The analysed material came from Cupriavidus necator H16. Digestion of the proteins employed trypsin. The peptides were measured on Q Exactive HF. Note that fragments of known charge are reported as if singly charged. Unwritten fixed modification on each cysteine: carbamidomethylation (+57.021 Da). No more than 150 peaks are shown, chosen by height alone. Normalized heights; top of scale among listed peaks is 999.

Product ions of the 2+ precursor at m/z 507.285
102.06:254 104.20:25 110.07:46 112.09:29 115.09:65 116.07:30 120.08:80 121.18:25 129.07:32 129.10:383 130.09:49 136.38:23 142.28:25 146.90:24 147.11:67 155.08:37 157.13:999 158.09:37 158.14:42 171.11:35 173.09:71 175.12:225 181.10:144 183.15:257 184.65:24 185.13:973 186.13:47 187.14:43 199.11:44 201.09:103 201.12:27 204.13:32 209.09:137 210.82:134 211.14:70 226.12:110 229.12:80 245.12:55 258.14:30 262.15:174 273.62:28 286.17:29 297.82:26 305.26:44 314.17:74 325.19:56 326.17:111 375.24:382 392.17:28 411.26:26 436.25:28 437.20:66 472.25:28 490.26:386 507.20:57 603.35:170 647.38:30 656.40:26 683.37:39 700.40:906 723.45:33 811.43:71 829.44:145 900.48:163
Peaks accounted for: y1 (175.12) | y2 (262.15) | y3 (375.24) | y4 (490.26) | y5 (603.35) | y6 (700.40) | y7 (829.44) | y8 (900.48) | b2 (185.13) | b3 (314.17) | y1-NH3 (158.09) | y2-NH3 (245.12) | y4-H2O (472.25) | y6-NH3 (683.37) | y7-H2O (811.43) | a2 (157.13) | a3 (286.17) | int AE-CO (173.09) | int PI-CO (183.15) | int AE (201.09) | int LS (201.12) | int PI (211.14) | int ID (229.12) | int PID (326.17) | imm E (102.06) | imm R-NH3 (112.09) | a2 iso1 (158.14) | b2 iso1 (186.13)
Peptide matches:
1) LAEPIDLSR (confidence 99%)
Modified residues: none; Calculated monoisotopic mass: 1012.5553 Da; Intensity explained: 74%; Cleavages seen: 8 of 8; Organism: Cupriavidus necator; Residues the ladder does not order: none